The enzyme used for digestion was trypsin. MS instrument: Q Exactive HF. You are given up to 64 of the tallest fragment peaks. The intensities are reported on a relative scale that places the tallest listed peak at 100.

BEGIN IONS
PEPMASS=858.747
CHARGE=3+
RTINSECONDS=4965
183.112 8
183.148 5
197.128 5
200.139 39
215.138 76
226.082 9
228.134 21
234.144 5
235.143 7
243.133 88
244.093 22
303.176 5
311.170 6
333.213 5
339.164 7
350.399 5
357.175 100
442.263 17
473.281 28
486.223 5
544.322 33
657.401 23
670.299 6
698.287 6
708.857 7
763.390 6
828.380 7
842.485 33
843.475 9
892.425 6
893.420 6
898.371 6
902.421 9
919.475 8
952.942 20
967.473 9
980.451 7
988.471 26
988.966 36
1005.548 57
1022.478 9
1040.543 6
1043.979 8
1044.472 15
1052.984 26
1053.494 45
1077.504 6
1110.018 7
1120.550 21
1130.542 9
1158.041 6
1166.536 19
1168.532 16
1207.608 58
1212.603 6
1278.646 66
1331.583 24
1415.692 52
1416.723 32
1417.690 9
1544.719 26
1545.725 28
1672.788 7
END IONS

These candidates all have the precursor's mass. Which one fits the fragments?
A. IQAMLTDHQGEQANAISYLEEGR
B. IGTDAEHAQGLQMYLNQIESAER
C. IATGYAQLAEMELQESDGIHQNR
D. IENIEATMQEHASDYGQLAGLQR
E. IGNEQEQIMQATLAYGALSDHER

Option D: IENIEATMQEHASDYGQLAGLQR. Matching b and y ions: 0 for A, 1 for B, 0 for C, 18 for D and 0 for E.

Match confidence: confident, 99%
Matched peaks: 303.176 -> y2, 473.281 -> y4, 544.322 -> y5, 657.401 -> y6, 842.485 -> y8, 1005.548 -> y9, 1207.608 -> y11, 1278.646 -> y12, 1415.692 -> y13, 1544.719 -> y14, 1672.788 -> y15, 952.942 -> y17++, 988.471 -> y18++, 1052.984 -> y19++, 1166.536 -> y21++, 243.133 -> b2, 357.175 -> b3, 902.421 -> b8, 828.380 -> y15-NH3++, 893.420 -> y16-H2O++, 1043.979 -> y19-H2O++, 1044.472 -> y19-NH3++, 1158.041 -> y21-NH3++, 339.164 -> b3-H2O, 215.138 -> a2, 200.139 -> int NI-CO, 226.082 -> int EN-H2O, 228.134 -> int NI, 244.093 -> int EN, 988.966 -> y18++ iso1, 1053.494 -> y19++ iso1, 1545.725 -> y14 iso1